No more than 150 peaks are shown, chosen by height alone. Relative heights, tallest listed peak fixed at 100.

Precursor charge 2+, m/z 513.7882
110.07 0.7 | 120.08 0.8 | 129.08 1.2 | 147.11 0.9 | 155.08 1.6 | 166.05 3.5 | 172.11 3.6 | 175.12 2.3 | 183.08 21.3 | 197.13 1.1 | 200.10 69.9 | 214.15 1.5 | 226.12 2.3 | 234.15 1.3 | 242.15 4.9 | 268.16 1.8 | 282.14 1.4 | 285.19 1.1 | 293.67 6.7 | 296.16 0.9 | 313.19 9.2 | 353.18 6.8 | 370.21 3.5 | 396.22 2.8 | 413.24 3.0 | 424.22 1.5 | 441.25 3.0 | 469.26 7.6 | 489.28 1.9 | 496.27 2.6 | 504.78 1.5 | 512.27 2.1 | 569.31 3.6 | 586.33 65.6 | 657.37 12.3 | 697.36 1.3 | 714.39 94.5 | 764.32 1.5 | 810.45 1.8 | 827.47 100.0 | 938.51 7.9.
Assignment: AQLGAPSNLR - low; alternatively AQLGAPSNIR - low
I/L variants: identical fragment masses.
Assignments under the best match: 172.11 a2, 175.12 y1, 183.08 b2-NH3, 200.10 b2, 214.15 internal QL-CO, 226.12 internal GAP, 242.15 internal QL, 285.19 a3, 293.67 y5++, 296.16 b3-NH3, 313.19 b3, 353.18 b4-NH3, 370.21 b4, 424.22 b5-NH3, 441.25 b5, 469.26 y9-H2O++, 489.28 y4, 504.78 p-H2O++, 569.31 y5-NH3, 586.33 y5, 657.37 y6, 697.36 y7-NH3, 714.39 y7, 810.45 y8-NH3, 827.47 y8, 938.51 y9-NH3

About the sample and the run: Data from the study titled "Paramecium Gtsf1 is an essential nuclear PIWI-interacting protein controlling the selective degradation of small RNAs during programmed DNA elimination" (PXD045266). The sample comes from Paramecium triaurelia. Experimental condition: strain: 51; material: whole cells; time: about 1.5 h before onset of autogamy; extract: anti-FLAG immunoprecipitation. The enzyme used for digestion was trypsin. Measured on LTQ Orbitrap Elite.